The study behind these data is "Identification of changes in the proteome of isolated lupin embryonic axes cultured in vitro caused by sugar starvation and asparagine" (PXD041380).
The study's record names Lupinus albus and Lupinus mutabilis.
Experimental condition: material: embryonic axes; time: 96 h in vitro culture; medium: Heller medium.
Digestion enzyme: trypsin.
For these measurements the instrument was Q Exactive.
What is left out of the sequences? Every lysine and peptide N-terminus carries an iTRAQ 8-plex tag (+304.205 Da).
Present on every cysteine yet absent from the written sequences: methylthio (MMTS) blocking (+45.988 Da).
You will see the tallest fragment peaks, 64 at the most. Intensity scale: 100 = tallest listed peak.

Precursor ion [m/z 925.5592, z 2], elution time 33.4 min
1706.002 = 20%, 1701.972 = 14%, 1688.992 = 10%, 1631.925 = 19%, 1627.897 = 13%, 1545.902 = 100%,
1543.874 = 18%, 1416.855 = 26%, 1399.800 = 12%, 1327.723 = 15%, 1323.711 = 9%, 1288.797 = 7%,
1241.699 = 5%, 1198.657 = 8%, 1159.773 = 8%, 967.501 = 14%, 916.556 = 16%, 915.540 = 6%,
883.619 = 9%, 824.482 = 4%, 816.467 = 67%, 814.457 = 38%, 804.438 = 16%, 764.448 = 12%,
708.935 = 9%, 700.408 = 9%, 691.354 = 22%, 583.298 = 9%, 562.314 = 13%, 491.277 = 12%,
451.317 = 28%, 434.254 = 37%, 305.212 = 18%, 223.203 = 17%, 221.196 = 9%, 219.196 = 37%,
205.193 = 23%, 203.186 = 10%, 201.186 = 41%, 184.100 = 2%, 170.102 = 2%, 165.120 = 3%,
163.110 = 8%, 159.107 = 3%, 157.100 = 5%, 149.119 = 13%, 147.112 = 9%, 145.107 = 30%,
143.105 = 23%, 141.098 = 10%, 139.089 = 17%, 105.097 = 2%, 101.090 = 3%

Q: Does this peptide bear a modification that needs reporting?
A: No.

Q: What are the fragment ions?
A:
mz,ion
451.317,y1
883.619,y2
1159.773,y4
1288.797,y5
1416.855,y7
708.935,y7^2
434.254,b1
491.277,b2
562.314,b3
691.354,b4
804.438,b5
967.501,b6
1399.800,b7
700.408,b7^2
916.556,p-H2O^2
305.212,whole tag

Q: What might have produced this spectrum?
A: {"EGAELYKK": "firm"}